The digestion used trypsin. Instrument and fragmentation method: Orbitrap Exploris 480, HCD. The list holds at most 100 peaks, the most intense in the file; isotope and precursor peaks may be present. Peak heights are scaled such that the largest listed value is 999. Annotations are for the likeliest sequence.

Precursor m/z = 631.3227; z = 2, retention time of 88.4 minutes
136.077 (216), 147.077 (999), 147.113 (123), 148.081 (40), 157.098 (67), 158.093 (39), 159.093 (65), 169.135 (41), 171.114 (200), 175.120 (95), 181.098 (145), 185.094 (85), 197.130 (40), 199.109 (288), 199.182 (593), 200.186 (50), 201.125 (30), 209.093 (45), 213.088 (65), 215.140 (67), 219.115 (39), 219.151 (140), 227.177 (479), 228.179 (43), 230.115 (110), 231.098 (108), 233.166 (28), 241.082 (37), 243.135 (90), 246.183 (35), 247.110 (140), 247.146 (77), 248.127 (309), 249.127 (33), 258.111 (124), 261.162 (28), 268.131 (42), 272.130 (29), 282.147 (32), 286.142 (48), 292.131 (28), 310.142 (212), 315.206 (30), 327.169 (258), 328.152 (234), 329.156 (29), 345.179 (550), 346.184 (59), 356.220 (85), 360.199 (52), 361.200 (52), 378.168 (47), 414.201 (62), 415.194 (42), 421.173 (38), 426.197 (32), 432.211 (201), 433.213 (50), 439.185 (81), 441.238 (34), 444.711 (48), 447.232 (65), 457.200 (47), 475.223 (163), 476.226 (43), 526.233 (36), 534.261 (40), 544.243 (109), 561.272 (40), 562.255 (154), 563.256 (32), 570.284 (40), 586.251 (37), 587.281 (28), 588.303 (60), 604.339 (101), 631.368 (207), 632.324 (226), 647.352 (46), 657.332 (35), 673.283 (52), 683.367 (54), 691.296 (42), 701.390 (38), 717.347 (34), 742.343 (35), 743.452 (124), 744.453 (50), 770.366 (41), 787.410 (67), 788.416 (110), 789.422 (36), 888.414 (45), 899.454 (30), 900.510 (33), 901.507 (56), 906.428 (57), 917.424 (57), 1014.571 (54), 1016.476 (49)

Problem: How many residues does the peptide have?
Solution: A total of 11 residues.

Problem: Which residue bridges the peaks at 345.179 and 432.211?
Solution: That is a gap of 87.032, so it matches serine (S) (residue mass 87.032).

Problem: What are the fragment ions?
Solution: 147.077 y1, 248.127 y2, 345.179 y3, 432.211 y4, 906.428 y8, 227.177 b2, 356.220 b3, 683.367 b6, 230.115 y2-H2O, 231.098 y2-NH3, 327.169 y3-H2O, 328.152 y3-NH3, 414.201 y4-H2O, 561.272 y5-H2O, 562.255 y5-NH3, 691.296 y6-NH3, 888.414 y8-H2O, 899.454 b8-H2O, 199.182 a2, 157.098 SP-CO internal, 171.114 PT-CO internal, 181.098 PT-H2O internal, 185.094 SP internal, 199.109 PT internal, 215.140 LE-CO internal, 243.135 LE internal, 268.131 SPT-H2O internal, 286.142 SPT internal, 378.168 TEF internal, 433.213 FSPT internal, 441.238 LEPT internal, 475.223 PTEF internal, 148.081 y1 M+1, 200.186 a2 M+1, 228.179 b2 M+1, 249.127 y2 M+1, 329.156 y3-NH3 M+1, 346.184 y3 M+1, 476.226 PTEF internal M+1, 563.256 y5-NH3 M+1

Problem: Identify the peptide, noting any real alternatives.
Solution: ILEPTEFSPTQ
P(correct): 99%